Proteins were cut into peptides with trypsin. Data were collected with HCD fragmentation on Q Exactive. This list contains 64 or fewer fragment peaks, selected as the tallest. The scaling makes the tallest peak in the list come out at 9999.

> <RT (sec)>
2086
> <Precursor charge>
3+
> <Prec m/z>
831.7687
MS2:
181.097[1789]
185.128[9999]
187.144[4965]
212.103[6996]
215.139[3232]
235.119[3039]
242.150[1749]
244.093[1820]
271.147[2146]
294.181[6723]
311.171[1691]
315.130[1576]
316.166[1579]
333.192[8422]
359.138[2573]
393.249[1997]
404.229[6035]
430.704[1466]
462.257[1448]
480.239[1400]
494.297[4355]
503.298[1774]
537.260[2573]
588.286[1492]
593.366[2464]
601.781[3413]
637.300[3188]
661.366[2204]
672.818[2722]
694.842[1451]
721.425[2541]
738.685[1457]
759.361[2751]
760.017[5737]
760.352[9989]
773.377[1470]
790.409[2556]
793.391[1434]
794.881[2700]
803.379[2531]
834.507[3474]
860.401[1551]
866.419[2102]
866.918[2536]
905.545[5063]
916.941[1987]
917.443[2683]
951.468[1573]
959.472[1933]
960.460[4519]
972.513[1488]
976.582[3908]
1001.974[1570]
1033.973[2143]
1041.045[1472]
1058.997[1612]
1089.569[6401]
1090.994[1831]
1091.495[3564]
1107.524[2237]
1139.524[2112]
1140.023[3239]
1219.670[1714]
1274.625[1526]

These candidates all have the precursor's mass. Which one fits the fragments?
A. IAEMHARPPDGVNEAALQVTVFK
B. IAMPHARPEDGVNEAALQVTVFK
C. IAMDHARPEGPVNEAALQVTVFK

Option B: IAMPHARPEDGVNEAALQVTVFK. Tally of matched b and y ions: 15 for A, 19 for B and 17 for C.

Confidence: very strong
Annotation: 294.181: y2, 393.249: y3, 494.297: y4, 593.366: y5, 721.425: y6, 834.507: y7, 905.545: y8, 976.582: y9, 1219.670: y11, 972.513: y18²⁺, 1041.045: y19²⁺, 1089.569: y20²⁺, 185.128: b2, 316.166: b3, 588.286: b11²⁺, 1274.625: b12, 694.842: b13²⁺, 759.361: b14²⁺, 794.881: b15²⁺, 315.130: int(NEA), 462.257: int(PHAR)
Likely interfering peptide: LTPNM[Oxidation]STWRPC[Carbamidomethyl]DQVESAVAWK (3+, m/z 831.39): 215.139: b2, 333.192: y2, 404.229: y3, 503.298: y4, 661.366: y6, 790.409: y7